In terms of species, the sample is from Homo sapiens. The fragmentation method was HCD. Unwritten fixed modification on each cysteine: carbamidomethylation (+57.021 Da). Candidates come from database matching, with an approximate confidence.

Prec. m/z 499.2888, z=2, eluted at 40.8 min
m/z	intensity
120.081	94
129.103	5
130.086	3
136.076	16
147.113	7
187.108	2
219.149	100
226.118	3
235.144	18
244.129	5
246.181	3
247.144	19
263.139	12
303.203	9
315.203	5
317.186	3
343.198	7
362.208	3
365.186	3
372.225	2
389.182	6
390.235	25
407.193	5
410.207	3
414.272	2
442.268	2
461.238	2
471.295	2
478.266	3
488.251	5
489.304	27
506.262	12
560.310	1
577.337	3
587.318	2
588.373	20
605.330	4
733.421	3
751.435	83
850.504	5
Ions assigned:
147.113  y1 +K
246.181  y2 +V
303.203  y3 +G
390.235  y4 +S
489.304  y5 +V
588.373  y6 +V
751.435  y7 +Y
850.504  y8 +V
247.144  b2 +FV
410.207  b3 +Y
129.103  y1-H2O
130.086  y1-NH3
372.225  y4-H2O
187.108  y4-NH3^2+
471.295  y5-H2O
733.421  y7-H2O
219.149  a2
226.118  internal VSG-H2O
235.144  internal VY-CO
244.129  internal VSG
263.139  internal VY
343.198  internal VVSG
362.208  internal VYV
120.081  imm F
136.076  imm Y
Proposed sequence: FVYVVSGVK (very high)
PTMs: none
Chemical formula: C49H76N10O12
Theoretical neutral mass: 996.5644 Da
Explained intensity: 89%
Protein match: TAF6-like RNA polymerase II p300/CBP-associated factor-associated factor 65 kDa subunit 6L (TAF6L, Q9Y6J9)
Protein positions: 196-204
Neutral mass: 996.563 Da